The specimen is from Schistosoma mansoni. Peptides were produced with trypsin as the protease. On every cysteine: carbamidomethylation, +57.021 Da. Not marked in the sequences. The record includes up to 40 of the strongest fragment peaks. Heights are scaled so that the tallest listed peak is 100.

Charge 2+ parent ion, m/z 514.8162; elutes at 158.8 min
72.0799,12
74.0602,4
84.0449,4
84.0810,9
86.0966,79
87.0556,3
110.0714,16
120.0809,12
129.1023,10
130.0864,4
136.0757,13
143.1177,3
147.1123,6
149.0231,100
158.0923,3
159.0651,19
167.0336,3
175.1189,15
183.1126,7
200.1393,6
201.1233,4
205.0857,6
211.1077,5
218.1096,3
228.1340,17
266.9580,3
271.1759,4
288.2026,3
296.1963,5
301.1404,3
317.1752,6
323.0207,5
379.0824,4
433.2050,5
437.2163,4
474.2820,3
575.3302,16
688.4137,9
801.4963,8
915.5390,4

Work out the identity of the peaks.
175.1189 -> y1 +R | 288.2026 -> y2 +L | 474.2820 -> y3 +W | 575.3302 -> y4 +T | 688.4137 -> y5 +L | 801.4963 -> y6 +L | 915.5390 -> y7 +N | 228.1340 -> b2 +LN | 158.0923 -> y1-NH3 | 271.1759 -> y2-NH3 | 211.1077 -> b2-NH3 | 200.1393 -> a2 | 74.0602 -> T immonium | 86.0966 -> L/I immonium | 87.0556 -> N immonium

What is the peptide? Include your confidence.
LNLLTWLR (very strong, 99%)